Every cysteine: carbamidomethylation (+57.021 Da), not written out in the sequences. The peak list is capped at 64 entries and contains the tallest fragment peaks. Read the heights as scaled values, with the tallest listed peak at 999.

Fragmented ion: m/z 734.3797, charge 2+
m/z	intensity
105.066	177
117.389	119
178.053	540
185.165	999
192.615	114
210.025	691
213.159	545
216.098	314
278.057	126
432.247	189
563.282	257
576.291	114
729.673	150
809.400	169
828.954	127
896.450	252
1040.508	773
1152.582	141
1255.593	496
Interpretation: LVSQGSSFVMEGVK (90%)
Modified residues: none
Theoretical neutral mass: 1466.7439 Da
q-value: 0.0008
Precursor neutral mass: 1466.745 Da
Residues the ladder does not order: L1-V2, S3-Q4, G5-S6, S7-V9, E11-K14
Peak labels: 432.247 y4, 563.282 y5, 896.450 y8, 1040.508 y10, 1255.593 y12, 213.159 b2, 185.165 a2, 216.098 SQ internal

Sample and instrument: The protein sample was treated with trypsin for digestion. How were the spectra acquired? On Q Exactive, using HCD.